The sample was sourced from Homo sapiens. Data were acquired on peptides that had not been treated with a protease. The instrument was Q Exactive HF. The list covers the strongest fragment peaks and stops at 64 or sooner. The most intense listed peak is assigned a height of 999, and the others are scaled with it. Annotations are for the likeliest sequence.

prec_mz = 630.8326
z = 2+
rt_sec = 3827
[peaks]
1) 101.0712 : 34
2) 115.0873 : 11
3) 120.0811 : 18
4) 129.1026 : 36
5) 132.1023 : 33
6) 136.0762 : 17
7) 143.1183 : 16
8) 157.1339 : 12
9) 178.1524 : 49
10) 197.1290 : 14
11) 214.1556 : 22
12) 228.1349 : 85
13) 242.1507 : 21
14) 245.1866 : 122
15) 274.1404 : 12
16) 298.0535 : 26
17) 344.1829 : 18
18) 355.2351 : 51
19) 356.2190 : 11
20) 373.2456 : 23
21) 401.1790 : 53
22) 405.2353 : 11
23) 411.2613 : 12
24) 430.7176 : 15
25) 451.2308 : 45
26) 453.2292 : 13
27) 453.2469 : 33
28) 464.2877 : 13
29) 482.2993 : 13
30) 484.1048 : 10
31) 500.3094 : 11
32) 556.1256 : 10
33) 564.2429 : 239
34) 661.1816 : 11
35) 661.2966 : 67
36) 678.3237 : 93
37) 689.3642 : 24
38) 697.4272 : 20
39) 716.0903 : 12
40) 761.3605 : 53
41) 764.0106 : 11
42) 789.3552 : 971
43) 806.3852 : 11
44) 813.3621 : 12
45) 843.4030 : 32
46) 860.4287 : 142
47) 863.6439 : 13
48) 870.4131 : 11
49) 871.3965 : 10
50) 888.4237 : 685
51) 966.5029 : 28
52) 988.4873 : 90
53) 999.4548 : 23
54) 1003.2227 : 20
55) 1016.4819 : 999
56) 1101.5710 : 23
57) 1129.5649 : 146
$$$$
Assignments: {"y1 +L": 132.1023, "y2 +I": 245.1866, "y3 +Q": 373.2456, "y6 +PQV": 697.4272, "b3 +RED": 401.1790, "b4 +Y": 564.2429, "b5 +P": 661.2966, "b6 +Q": 789.3552, "b7 +V": 888.4237, "b8 +Q": 1016.4819, "b9 +I": 1129.5649, "y3-H2O": 355.2351, "y3-NH3": 356.2190, "b7-H2O": 870.4131, "b7-NH3": 871.3965, "b8-NH3": 999.4548, "a6": 761.3605, "a7": 860.4287, "a8": 988.4873, "a9": 1101.5710, "internal QI-CO": 214.1556, "internal QV": 228.1349, "internal QI": 242.1507, "internal PQVQ": 453.2469, "immonium Q": 101.0712, "immonium Y": 136.0762}
Call: REDYPQVQIL (high)
Modified residues: none
Molecular formula: C56H89N15O18
Theoretical neutral mass: 1259.6510 Da
Share of listed intensity explained: 86%
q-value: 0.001
Protein match: N-acetylaspartylglutamate synthase A (RIMKLA, Q8IXN7)
Neutral mass: 1259.651 Da